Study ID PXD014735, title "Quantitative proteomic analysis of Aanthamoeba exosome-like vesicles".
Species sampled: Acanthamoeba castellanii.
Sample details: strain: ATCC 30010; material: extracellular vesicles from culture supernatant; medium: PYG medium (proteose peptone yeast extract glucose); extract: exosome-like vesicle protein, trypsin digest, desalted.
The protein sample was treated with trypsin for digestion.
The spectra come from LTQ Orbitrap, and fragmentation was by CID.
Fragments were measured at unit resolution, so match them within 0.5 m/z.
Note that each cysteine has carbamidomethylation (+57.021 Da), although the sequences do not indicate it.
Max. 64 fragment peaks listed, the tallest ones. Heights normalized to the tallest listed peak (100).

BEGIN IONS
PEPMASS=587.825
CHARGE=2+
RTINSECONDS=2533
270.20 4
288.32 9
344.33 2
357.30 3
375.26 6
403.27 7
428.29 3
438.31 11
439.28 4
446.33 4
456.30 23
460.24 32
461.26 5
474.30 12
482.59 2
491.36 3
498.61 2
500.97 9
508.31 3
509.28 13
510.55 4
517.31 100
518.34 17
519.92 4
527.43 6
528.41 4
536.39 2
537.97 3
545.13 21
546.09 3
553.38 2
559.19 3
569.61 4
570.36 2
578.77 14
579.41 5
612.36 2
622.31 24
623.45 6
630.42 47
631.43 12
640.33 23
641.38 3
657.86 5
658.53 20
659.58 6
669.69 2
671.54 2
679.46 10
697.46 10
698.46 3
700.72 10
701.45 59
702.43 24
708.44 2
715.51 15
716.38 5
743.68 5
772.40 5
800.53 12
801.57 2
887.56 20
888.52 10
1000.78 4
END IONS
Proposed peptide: SSLSVAIGGDLR [high, 99%]
Molecular formula: C49H87N15O18
Monoisotopic mass: 1173.6354 Da
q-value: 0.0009
Organism: Acanthamoeba castellanii
Assignments: 403.27 [y3 +DLR], 460.24 [y4 +G], 517.31 [y5 +G], 630.42 [y6 +I], 701.45 [y7 +A], 800.53 [y8 +V], 500.97 [y10^2+ +LS], 375.26 [b4], 474.30 [b5 +V], 658.53 [b7 +AI], 715.51 [b8 +G], 772.40 [b9 +G], 612.36 [y6-H2O], 357.30 [b4-H2O], 456.30 [b5-H2O], 527.43 [b6-H2O], 640.33 [b7-H2O], 697.46 [b8-H2O], 446.33 [a5], 288.32 [y2 or b3], 887.56 [y9 or b10], 578.77 [p-H2O^2+], 461.26 [y4 iso1], 518.34 [y5 iso1], 631.43 [y6 iso1], 641.38 [b7-H2O iso1], 659.58 [b7 iso1], 698.46 [b8-H2O iso1], 702.43 [y7 iso1], 716.38 [b8 iso1], 801.57 [y8 iso1]